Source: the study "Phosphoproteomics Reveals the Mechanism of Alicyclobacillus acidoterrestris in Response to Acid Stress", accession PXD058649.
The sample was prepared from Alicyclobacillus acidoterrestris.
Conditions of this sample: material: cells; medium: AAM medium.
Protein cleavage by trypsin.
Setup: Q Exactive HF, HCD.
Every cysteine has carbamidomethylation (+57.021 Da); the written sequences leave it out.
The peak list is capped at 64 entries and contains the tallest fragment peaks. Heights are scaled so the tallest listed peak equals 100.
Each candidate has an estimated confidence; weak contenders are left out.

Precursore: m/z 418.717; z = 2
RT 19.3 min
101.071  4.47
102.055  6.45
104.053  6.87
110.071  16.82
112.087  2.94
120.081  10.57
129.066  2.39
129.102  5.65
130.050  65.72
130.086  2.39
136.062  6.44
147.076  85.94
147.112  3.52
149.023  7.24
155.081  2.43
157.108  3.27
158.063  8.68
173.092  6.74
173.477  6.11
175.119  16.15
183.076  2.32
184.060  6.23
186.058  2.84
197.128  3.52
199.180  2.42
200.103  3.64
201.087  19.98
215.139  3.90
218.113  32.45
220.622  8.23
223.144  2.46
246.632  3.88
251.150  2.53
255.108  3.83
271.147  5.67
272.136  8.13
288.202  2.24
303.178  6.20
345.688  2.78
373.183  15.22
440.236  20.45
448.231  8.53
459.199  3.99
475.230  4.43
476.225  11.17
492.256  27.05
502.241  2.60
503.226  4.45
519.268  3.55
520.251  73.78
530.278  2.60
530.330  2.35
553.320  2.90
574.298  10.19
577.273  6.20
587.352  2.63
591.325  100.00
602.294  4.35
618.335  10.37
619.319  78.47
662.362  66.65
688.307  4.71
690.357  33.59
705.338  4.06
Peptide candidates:
  RDTFVAQ: 0.98
Modifications: none | Share of listed intensity explained: 72% | Backbone bonds with an ion: 5 of 6 | Residues the ladder does not order: R1-D2
Labelled peaks:
101.071 → imm(Q)
112.087 → imm(R-NH3)
120.081 → imm(F)
129.066 → y1-H2O
130.050 → y1-NH3
147.076 → y1
200.103 → y2-H2O
201.087 → y2-NH3
218.113 → y2
255.108 → b2-NH3
272.136 → b2
373.183 → b3
492.256 → a4
502.241 → b4-H2O
503.226 → b4-NH3
520.251 → b4
591.325 → a5
602.294 → b5-NH3
619.319 → b5
662.362 → a6
690.357 → b6